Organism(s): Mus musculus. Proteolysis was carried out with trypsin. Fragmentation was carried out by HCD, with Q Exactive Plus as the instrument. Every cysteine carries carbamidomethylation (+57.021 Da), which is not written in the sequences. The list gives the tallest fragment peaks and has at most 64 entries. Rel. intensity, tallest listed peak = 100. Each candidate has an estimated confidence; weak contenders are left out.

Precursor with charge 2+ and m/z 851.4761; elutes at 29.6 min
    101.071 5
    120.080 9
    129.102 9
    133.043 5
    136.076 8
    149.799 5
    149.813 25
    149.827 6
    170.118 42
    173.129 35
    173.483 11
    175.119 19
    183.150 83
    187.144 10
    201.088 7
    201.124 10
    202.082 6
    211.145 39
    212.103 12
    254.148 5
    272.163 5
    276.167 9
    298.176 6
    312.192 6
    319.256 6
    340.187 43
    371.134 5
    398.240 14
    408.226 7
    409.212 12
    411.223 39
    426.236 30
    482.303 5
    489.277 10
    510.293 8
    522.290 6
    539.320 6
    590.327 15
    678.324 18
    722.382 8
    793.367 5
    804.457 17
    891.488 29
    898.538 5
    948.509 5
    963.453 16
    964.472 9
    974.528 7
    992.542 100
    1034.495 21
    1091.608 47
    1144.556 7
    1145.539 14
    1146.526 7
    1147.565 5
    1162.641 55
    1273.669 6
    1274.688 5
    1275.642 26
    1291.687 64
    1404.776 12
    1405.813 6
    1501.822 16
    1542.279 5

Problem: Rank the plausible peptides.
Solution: TVPIEAVTSK[hydroxyisobutyryl]TSNIR, 0.90

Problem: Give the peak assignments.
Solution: 173.129 (a2), 175.119 (y1), 183.150 (internal PI-CO), 201.088 (internal EA), 201.124 (b2), 202.082 (internal SN), 211.145 (internal PI), 254.148 (internal AVT-H2O), 272.163 (internal AVT), 298.176 (b3), 340.187 (internal PIE), 411.223 (internal PIEA), 489.277 (y4), 510.293 (internal PIEAV), 522.290 (b5-H2O), 590.327 (y5), 804.457 (y6), 891.488 (y7), 974.528 (y8-H2O), 992.542 (y8), 1091.608 (y9), 1162.641 (y10), 1273.669 (y11-H2O), 1291.687 (y11), 1404.776 (y12), 1501.822 (y13)

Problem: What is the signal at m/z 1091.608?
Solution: m/z 1091.608 is due to y9, that is, the last 9 residues (VTSKTSNIR), charge 1+.

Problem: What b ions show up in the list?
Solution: b2 and b3.